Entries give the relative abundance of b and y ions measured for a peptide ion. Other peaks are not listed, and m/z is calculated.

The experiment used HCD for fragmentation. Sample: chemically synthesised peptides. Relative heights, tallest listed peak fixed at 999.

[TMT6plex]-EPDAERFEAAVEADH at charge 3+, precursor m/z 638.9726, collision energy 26
156.077 519 y_1
271.104 140 y_2
342.141 110 y_3
359.213 100 b_1
464.240 60 b_6++
471.183 50 y_4
570.252 10 y_5
571.292 250 b_3
572.773 50 y_10++
602.296 50 b_8++
637.814 30 b_9++
641.289 20 y_6
642.330 20 b_4
672.813 300 y_12++
673.333 340 b_10++
712.326 30 y_7
722.867 160 b_11++
771.372 40 b_5
778.852 60 y_14++
787.388 270 b_12++
822.907 200 b_13++
880.420 999 b_14++
988.437 20 y_9

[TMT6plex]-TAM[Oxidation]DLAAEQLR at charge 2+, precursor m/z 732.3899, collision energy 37
175.119 639 y_1
288.203 90 y_2
331.218 430 b_1
402.255 250 b_2
416.262 380 y_3
549.290 30 b_3
616.341 110 y_5
664.317 160 b_4
687.378 190 y_6
777.401 80 b_5
800.462 999 y_7
848.439 130 b_6
915.489 240 y_8
919.476 90 b_7
1048.518 100 b_8
1062.525 10 y_9
1133.562 20 y_10
1176.577 50 b_9
1289.661 20 b_10

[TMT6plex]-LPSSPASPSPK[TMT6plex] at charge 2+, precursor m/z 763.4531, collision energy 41
343.254 639 b_1
372.726 10 y_5++
376.276 120 y_1
440.307 30 b_2
456.771 10 y_7++
473.328 999 y_2
500.287 20 y_8++
527.339 90 b_3
560.361 120 y_3
614.371 120 b_4
657.413 549 y_4
744.445 200 y_5
782.461 60 b_6
815.482 40 y_6
869.493 80 b_7
912.535 180 y_7
999.567 40 y_8
1053.578 20 b_9
1086.599 20 y_9
1183.652 120 y_10

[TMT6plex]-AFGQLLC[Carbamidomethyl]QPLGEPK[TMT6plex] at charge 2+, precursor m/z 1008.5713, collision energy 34
301.207 140 b_1
376.276 50 y_1
448.276 100 b_2
473.328 999 y_2
505.297 50 b_3
602.371 50 y_3
633.356 190 b_4
659.393 190 y_4
746.440 210 b_5
772.477 30 y_5
859.524 190 b_6
869.529 350 y_6
997.588 50 y_7
1019.555 120 b_7
1147.613 180 b_8
1157.619 70 y_8
1270.703 50 y_9
1357.750 30 b_10
1383.787 20 y_10
1414.771 10 b_11
1543.814 60 b_12

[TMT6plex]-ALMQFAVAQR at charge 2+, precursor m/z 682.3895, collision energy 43
175.119 999 y_1
301.207 819 b_1
303.178 170 y_2
374.215 160 y_3
414.291 639 b_2
544.320 150 y_5
545.332 639 b_3
691.389 230 y_6
819.447 200 y_7
820.459 649 b_5
891.496 480 b_6
950.488 240 y_8
990.564 140 b_7
1063.572 160 y_9

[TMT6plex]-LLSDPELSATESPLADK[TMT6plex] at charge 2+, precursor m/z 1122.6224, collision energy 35
343.254 220 b_1
376.276 390 y_1
456.338 140 b_2
491.303 80 y_2
543.370 90 b_3
562.340 100 y_3
658.397 999 b_4
772.477 210 y_5
859.509 130 y_6
884.493 90 b_6
988.551 50 y_7
997.577 60 b_7
1084.609 50 b_8
1089.599 90 y_8
1160.636 60 y_9
1247.668 90 y_10
1360.752 50 y_11
1385.736 60 b_11
1472.768 60 b_12
1586.848 310 y_13
1868.969 40 b_16

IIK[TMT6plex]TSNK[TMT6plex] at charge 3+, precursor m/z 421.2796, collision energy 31
227.175 90 b_2
292.720 70 b_3++
376.276 270 y_1
490.319 380 y_2
518.332 999 y_5++
574.874 190 y_6++
577.351 260 y_3
584.433 70 b_3
678.398 190 y_4

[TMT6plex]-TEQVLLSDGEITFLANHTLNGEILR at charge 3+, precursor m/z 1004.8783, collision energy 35
175.119 260 y_1
288.203 70 y_2
331.218 70 b_1
401.287 110 y_3
460.260 150 b_2
526.796 60 y_9++
530.330 30 y_4
587.351 150 y_5
588.319 360 b_3
619.336 40 y_11++
675.878 60 y_12++
687.387 689 b_4
701.394 200 y_6
749.412 100 y_13++
799.936 50 y_14++
800.472 999 b_5
814.478 310 y_7
913.556 729 b_6
915.526 549 y_8
949.510 50 y_17++
1000.588 200 b_7
1050.540 30 y_19++
1052.585 360 y_9
1115.615 320 b_8
1166.628 420 y_10
1172.636 150 b_9
1237.665 589 y_11
1301.679 579 b_10
1350.749 290 y_12
1414.763 150 b_11
1419.758 30 b_24++
1497.817 310 y_13
1515.810 60 b_12
1598.865 240 y_14
1662.879 40 b_13

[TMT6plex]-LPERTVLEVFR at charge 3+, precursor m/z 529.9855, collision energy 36
175.119 569 y_1
322.187 70 y_2
332.195 10 y_5++
343.254 470 b_1
363.229 260 b_4++
413.753 60 b_5++
421.256 300 y_3
440.307 20 b_2
463.287 70 b_6++
510.303 370 y_8++
519.829 140 b_7++
550.298 330 y_4
569.350 250 b_3
584.350 999 b_8++
623.351 460 y_10++
633.885 480 b_9++
663.382 519 y_5
707.419 290 b_10++
762.451 230 y_6
863.499 320 y_7
1167.693 80 b_8
1266.762 30 b_9

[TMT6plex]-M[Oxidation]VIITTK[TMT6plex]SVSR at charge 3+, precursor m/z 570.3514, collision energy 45
175.119 999 y_1
262.151 100 y_2
361.219 70 y_3
377.206 120 b_1
403.258 150 y_5++
448.251 120 y_4
453.782 150 y_6++
476.274 160 b_2
504.306 80 y_7++
560.848 110 y_8++
589.358 120 b_3
617.390 200 y_9++
666.924 150 y_10++
702.442 40 b_4
724.452 40 b_9++
805.509 60 y_5
906.557 100 y_6
1007.605 280 y_7
1120.689 240 y_8
1233.773 130 y_9

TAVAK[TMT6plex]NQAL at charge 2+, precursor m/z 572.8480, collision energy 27
132.102 90 y_1
173.092 629 b_2
203.139 130 y_2
272.160 519 b_3
331.198 90 y_3
350.731 80 b_5++
407.753 200 b_6++
437.271 230 y_6++
445.241 160 y_4
471.782 809 b_7++
486.806 679 y_7++
507.301 999 b_8++
700.456 559 b_5
802.498 410 y_5
814.498 220 b_6
873.536 689 y_6
942.557 100 b_7
972.604 160 y_7

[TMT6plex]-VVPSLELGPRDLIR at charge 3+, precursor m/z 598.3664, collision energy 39
175.119 999 y_1
288.203 50 y_2
329.239 559 b_1
385.238 40 y_6++
401.287 579 y_3
413.748 70 y_7++
428.307 739 b_2
470.290 949 y_8++
516.314 90 y_4
525.360 10 b_3
534.812 20 y_9++
591.354 30 y_10++
612.392 450 b_4
634.870 20 y_11++
639.393 30 b_10++
683.396 529 y_12++
696.906 519 b_11++
725.476 240 b_5
732.930 300 y_13++
753.448 250 b_12++
769.468 10 y_6
809.990 210 b_13++
854.518 330 b_6
939.573 20 y_8
967.603 30 b_7
1024.624 10 b_8
1365.785 10 y_12

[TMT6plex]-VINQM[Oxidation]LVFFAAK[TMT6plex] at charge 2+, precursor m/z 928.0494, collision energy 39
329.239 999 b_1
376.276 559 y_1
442.323 480 b_2
447.313 490 y_2
518.350 360 y_3
556.366 300 b_3
586.341 10 y_8++
665.418 360 y_4
684.424 340 b_4
812.487 460 y_5
831.460 90 b_5
911.555 190 y_6
944.544 70 b_6
1024.639 130 y_7
1043.612 60 b_7
1190.681 30 b_8
1337.749 20 b_9